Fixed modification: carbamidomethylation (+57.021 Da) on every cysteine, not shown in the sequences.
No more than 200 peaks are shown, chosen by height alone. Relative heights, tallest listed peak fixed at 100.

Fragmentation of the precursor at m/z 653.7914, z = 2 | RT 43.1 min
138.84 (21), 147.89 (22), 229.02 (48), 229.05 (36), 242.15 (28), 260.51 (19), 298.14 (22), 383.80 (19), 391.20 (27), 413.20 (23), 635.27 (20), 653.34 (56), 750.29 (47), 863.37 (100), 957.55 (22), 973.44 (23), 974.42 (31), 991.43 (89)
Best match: DSIQLDEDSER
Match confidence: very strong, 99%
Competing matches: n/a
Mods: none | Calculated monoisotopic mass: 1305.5685 Da | Mass error: -0.2 ppm | Share of listed intensity explained: 59% | Backbone bonds with an ion: 5 of 10 | Species: Homo sapiens
Fragment annotation: 242.15 -> internal IQ, 298.14 -> b3-H2O, 391.20 -> y3, 635.27 -> y5, 750.29 -> y6, 863.37 -> y7, 973.44 -> y8-H2O, 974.42 -> y8-NH3, 991.43 -> y8

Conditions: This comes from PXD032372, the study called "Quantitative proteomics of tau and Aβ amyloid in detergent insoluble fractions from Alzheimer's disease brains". Sample source (organism): Homo sapiens. Protease: trypsin. MS2 spectra: HCD, acquired on Orbitrap Eclipse.